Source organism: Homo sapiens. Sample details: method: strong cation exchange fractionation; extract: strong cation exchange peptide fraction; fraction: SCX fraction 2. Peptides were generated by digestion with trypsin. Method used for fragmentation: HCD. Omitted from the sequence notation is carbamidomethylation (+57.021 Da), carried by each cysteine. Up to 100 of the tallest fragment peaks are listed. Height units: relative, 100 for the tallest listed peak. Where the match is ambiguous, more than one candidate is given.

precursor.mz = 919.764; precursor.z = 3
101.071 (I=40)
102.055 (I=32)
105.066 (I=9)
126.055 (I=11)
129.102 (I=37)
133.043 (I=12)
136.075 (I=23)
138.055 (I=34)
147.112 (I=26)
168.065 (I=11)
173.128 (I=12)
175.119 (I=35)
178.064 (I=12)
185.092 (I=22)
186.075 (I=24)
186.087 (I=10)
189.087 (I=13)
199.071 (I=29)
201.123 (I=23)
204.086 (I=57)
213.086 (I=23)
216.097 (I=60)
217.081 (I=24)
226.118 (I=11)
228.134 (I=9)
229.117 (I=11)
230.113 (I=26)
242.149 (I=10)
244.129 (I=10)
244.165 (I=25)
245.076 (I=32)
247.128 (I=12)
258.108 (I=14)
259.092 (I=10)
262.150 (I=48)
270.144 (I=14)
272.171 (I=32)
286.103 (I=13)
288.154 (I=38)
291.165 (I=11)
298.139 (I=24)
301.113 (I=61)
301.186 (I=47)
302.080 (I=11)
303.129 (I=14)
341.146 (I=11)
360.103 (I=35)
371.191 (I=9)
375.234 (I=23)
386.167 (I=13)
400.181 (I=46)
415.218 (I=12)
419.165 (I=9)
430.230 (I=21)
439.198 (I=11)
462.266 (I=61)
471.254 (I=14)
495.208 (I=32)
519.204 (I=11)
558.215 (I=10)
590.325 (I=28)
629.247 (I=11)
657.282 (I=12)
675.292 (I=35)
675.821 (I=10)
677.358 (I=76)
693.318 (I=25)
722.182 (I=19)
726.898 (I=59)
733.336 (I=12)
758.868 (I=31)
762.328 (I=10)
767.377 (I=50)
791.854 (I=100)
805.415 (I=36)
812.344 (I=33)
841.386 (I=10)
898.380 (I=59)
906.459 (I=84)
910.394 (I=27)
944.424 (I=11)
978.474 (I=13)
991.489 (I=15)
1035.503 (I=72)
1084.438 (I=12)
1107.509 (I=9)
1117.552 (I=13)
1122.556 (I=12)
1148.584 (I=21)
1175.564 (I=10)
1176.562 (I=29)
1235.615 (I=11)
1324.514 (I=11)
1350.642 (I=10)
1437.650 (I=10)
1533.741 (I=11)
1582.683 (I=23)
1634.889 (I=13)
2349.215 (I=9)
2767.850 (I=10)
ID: SQSSEGVSSLSSSPSNSLETQSQSLSR picked at isotope +1
Match probability: 90%
Theoretical neutral mass: 2755.2744 Da | Share of listed intensity explained: 39% | Bonds covered: 17 of 26 | From protein: Ubiquitin conjugation factor E4 B (UBE4B, O95155) | Position in protein: 76-102
Fragment annotation: 101.071 -> imm. Q, 102.055 -> imm. E, 175.119 -> y1, 199.071 -> b2-NH3, 216.097 -> b2, 226.118 -> int GVS-H2O, 244.129 -> int GVS, 262.150 -> y2, 270.144 -> int SSL-H2O, 286.103 -> b3-NH3, 288.154 -> int SSL, 303.129 -> b3, 375.234 -> y3, 386.167 -> int SPSN, 462.266 -> y4, 519.204 -> b5, 558.215 -> b6-H2O, 590.325 -> y5, 657.282 -> b7-H2O, 675.292 -> b7, 677.358 -> y6, 758.868 -> y14-NH3(2+), 762.328 -> b8, 767.377 -> y14(2+), 805.415 -> y7, 906.459 -> y8, 944.424 -> b10-H2O, 1035.503 -> y9, 1148.584 -> y10, 1235.615 -> y11, 1533.741 -> y14